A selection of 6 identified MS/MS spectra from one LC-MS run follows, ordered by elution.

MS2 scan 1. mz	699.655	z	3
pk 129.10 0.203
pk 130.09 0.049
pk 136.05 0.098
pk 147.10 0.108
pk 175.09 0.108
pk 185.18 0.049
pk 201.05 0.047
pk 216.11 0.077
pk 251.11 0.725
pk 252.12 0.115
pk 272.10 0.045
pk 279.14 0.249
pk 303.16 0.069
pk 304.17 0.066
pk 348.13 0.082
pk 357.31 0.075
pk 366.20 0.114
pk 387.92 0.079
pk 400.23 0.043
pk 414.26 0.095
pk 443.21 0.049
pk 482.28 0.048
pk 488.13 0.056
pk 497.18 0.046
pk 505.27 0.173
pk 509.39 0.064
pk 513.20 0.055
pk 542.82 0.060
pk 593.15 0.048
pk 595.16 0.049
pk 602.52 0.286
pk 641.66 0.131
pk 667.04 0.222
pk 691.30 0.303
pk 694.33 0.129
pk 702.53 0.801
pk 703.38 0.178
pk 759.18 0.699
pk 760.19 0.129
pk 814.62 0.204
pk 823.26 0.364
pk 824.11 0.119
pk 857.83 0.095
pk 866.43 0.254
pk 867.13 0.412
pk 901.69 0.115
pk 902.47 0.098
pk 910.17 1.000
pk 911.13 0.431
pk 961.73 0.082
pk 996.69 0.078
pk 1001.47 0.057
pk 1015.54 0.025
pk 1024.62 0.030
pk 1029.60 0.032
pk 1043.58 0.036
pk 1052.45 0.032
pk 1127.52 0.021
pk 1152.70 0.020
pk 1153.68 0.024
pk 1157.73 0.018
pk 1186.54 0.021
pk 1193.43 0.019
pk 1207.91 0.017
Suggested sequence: DYSSQIAEGEQDSNLRER
Match confidence: 0.99
Alternative assignments: none
Molecular formula: C84H133N27O36 | Calculated mass: 2095.9407 Da | Order not fixed by the main ion series: D1-Y2, G9-E10, Q11-D12, S13-E17
What each peak is:
136.05 → imm(Y)
175.09 → y_1
251.11 → a_2
279.14 → b_2
348.13 → b_3-18
366.20 → b_3
387.92 → y_6(2+)
443.21 → y_3-17
509.39 → y_8(2+)
602.52 → y_10(2+)
667.04 → y_11(2+)
694.33 → b_6
702.53 → y_12(2+)
759.18 → y_13(2+)
823.26 → y_14(2+)
857.83 → y_15-18(2+) or y_15-17(2+)
866.43 → y_15(2+) or a_8
910.17 → y_16(2+)
961.73 → b_17(2+)
1186.54 → y_10-17

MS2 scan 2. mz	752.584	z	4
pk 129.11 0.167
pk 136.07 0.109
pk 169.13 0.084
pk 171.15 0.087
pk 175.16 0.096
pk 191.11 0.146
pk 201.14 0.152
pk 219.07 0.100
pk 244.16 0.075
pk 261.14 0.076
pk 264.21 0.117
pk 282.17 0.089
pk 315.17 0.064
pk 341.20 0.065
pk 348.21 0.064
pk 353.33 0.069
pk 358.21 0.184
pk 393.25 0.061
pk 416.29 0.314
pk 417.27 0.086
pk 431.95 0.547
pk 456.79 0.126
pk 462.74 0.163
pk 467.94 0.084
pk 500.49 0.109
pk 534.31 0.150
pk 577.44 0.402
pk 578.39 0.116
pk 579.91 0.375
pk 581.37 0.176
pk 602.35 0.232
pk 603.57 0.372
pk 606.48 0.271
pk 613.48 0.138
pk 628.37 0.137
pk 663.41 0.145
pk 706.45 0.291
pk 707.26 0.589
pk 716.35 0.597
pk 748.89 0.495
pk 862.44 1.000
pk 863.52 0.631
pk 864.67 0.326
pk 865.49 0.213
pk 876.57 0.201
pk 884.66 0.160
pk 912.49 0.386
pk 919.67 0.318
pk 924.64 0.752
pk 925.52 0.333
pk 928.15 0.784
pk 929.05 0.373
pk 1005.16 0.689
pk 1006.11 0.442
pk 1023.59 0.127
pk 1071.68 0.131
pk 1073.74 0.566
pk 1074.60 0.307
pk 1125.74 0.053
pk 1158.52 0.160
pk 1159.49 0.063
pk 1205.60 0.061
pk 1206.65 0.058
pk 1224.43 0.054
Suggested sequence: RYVDEYRNDYMGYEPGHPYGEPGSR
Match confidence: 0.90
Alternative assignments: none
Molecular formula: C132H183N37O43S | Calculated mass: 3006.2991 Da | Order not fixed by the main ion series: R1-D4, Y6-D9, Y10-E14, P15-G16, P18-Y19, G20-E21, P22-S24
What each peak is:
129.11 → a_1
136.07 → imm(Y)
175.16 → y_1
244.16 → y_2-18
416.29 → y_4
417.27 → y_4 M+1
431.95 → y_8(2+)
500.49 → y_9(2+)
534.31 → b_4
577.44 → y_11(2+)
602.35 → y_6
606.48 → b_9(2+)
663.41 → b_5
716.35 → b_17(3+)
862.44 → y_8
928.15 → b_14(2+)
1005.16 → b_16(2+)
1073.74 → b_17(2+)

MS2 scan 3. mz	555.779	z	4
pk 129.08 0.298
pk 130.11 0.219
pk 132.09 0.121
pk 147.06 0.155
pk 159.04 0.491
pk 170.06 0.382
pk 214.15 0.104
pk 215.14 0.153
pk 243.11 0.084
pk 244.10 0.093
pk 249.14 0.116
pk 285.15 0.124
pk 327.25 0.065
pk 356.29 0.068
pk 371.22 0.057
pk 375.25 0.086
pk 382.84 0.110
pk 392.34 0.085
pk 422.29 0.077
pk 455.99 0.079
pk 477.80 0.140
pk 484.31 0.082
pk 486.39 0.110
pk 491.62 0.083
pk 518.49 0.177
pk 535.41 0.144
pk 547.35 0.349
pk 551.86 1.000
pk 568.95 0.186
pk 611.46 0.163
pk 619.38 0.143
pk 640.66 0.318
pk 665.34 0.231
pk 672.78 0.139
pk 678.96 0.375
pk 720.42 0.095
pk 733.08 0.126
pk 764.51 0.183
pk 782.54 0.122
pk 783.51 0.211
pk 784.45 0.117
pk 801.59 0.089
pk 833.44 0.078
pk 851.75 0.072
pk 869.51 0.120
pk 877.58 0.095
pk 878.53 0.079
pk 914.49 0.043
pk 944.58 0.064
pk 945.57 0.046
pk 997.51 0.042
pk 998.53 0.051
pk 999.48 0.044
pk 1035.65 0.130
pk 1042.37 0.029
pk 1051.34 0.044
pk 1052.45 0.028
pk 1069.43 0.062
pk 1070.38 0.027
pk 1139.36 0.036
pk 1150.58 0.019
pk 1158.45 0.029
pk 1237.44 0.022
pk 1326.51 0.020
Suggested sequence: WDSETHNESVSALVDKFKK
Match confidence: 0.99
Alternative assignments: none
Molecular formula: C98H150N26O33 | Calculated mass: 2219.0859 Da | Order not fixed by the main ion series: S3-T5, N7-V10, S11-A12, D15-K16, F17-K18
What each peak is:
129.08 → y_1-18
147.06 → y_1
159.04 → imm(W)
371.22 → b_3-18
382.84 → y_6(2+)
422.29 → y_3
518.49 → y_9(2+)
611.46 → y_11(2+) or y_16(3+)
619.38 → b_5
640.66 → y_17(3+)
665.34 → y_5
678.96 → y_18(3+)
733.08 → y_13(2+)
764.51 → y_6
801.59 → y_14(2+)
877.58 → y_7
1035.65 → y_9
1069.43 → b_9-17
1070.38 → b_9-17 M+1
1326.51 → b_12-17

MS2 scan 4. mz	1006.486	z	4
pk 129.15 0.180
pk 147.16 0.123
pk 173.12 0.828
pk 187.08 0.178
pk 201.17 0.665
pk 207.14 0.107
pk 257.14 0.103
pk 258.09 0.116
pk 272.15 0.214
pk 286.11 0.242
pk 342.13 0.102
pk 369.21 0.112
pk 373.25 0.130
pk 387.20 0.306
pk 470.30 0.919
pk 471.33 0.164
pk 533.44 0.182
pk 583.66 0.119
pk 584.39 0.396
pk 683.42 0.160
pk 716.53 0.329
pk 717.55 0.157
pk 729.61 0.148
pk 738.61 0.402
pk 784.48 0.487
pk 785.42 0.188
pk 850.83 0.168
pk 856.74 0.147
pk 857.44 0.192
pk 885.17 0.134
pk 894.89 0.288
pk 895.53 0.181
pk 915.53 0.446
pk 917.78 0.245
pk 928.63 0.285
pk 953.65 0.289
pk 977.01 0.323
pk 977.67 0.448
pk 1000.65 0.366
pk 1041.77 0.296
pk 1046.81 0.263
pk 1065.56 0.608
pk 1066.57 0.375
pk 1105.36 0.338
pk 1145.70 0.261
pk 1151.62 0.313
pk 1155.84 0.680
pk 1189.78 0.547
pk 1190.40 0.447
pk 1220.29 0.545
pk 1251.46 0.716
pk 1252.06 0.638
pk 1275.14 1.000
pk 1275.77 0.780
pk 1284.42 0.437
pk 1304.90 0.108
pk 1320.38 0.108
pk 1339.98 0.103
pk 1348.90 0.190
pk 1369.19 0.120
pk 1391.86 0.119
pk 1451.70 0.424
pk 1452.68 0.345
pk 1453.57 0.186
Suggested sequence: SLAGQDQEEQKLEQETQQPLRAVEDEQMTVNPPEK
Match confidence: 0.99
Alternative assignments: none
Molecular formula: C167H272N48O65S | Calculated mass: 4021.9175 Da | Order not fixed by the main ion series: S1-L2, G4-Q5, Q7-E8, E9-L12, L20-Q27, P33-E34
What each peak is:
129.15 → y_1-18
147.16 → y_1
173.12 → a_2
187.08 → y_3(2+)
201.17 → b_2
272.15 → b_3
373.25 → y_3
470.30 → y_4
471.33 → y_4 M+1
584.39 → y_5
683.42 → y_6
784.48 → y_7
785.42 → y_7 M+1
856.74 → y_22(3+)
857.44 → b_15(2+)
915.53 → y_8
928.63 → y_16(2+)
977.01 → y_17(2+)
1065.56 → y_27(3+)
1105.36 → y_19(2+)
1151.62 → y_29(3+)
1155.84 → y_20(2+)
1189.78 → y_30(3+)
1220.29 → y_21(2+)
1251.46 → y_32(3+)
1275.14 → y_33(3+) or y_22-18(2+)
1284.42 → y_22(2+)
1348.90 → y_23(2+)

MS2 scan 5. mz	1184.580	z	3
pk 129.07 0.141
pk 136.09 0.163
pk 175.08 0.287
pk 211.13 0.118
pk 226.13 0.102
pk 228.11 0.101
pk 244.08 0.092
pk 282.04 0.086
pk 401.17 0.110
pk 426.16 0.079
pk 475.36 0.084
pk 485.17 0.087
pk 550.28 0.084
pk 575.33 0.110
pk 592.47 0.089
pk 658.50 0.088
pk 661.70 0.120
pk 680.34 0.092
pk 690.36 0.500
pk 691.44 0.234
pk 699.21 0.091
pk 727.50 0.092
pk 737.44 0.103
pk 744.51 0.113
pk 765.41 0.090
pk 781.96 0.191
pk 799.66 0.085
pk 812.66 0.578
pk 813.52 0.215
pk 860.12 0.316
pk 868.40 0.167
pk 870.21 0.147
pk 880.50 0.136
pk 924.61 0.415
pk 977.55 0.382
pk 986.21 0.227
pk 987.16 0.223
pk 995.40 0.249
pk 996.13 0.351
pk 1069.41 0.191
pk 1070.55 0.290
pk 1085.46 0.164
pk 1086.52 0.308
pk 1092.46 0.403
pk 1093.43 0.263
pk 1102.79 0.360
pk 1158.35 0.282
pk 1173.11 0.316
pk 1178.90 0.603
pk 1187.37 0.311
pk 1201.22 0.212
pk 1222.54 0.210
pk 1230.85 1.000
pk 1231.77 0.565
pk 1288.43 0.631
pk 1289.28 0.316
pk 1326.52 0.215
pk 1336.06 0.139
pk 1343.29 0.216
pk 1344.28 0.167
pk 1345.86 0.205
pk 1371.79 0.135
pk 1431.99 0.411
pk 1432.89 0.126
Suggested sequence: ARAFEDTADDAGELIEERPPFPAATAPLAQPER
Match confidence: 0.90
Alternative assignments: none
Molecular formula: C155H239N43O53 | Calculated mass: 3550.7328 Da | Order not fixed by the main ion series: A1-R2, F4-E5, T7-A8, A11-E16, P19-T25, P27-Q30, P31-E32
What each peak is:
175.08 → y_1
211.13 → b_2-17
228.11 → b_2
401.17 → y_3
575.33 → b_5
690.36 → b_6
691.44 → b_6 M+1
781.96 → y_15(2+)
860.12 → y_16(2+)
924.61 → y_17(2+)
977.55 → b_9
995.40 → b_18(2+)
1085.46 → y_30(3+)
1092.46 → b_10 or b_20(2+)
1178.90 → prec-18(3+)
1230.85 → y_23(2+)
1288.43 → y_24(2+)
1336.06 → b_25(2+)
1345.86 → y_25(2+)
1371.79 → b_26(2+)
1431.99 → y_27(2+)

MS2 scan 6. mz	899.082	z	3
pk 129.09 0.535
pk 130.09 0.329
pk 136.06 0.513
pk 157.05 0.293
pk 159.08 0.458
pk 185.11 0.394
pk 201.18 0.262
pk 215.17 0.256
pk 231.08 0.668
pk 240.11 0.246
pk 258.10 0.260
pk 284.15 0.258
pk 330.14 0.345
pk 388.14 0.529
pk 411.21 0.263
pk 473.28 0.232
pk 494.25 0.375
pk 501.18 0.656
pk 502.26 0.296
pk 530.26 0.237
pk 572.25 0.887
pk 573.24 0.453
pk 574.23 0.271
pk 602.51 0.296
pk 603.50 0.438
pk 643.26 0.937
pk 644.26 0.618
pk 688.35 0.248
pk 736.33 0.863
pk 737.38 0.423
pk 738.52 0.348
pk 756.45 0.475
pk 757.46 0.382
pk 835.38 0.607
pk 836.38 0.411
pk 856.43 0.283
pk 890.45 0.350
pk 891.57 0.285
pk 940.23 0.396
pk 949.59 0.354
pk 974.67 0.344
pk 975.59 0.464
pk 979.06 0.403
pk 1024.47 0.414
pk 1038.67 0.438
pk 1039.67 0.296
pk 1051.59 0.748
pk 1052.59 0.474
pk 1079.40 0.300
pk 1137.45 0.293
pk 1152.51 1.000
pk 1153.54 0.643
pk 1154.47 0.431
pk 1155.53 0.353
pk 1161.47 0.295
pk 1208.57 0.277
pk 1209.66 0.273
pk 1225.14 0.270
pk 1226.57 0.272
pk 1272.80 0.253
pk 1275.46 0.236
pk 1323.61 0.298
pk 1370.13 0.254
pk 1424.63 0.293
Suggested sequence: TEVAEASSDPWVTGITCLVNQCESR
Match confidence: 0.90
Alternative assignments: none
Molecular formula: C112H179N31O42S2 | Calculated mass: 2694.2265 Da | Order not fixed by the main ion series: T1-E2, A6-S7, S8-D9, P10-I15, C17-L18, N20-Q21, C22-R25
What each peak is:
157.05 → y_1-18
159.08 → imm(W)
201.18 → b_4(2+)
231.08 → b_2
330.14 → b_3
494.25 → y_4
530.26 → b_5
688.35 → b_7
736.33 → y_6
737.38 → y_6 M+1
835.38 → y_7
836.38 → y_7 M+1
890.45 → b_9
1051.59 → y_9
1052.59 → y_9 M+1
1152.51 → y_10
1153.54 → y_10 M+1
1208.57 → b_23-18(2+)

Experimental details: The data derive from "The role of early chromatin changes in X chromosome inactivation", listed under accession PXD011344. Sampled organism(s): Mus musculus. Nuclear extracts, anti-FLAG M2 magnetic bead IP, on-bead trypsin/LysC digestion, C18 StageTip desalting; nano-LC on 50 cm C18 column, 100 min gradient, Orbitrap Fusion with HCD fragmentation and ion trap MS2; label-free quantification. Experimental condition: strain: TX1072 female embryonic stem cell line or derived clone; material: embryonic stem cell nuclear extract; extract: anti-FLAG immunoprecipitation, on-bead digest. For digestion, trypsin was used. Precursors were fragmented using HCD; instrument: Orbitrap Fusion. Low-resolution MS/MS; allow 0.5 m/z on fragment masses.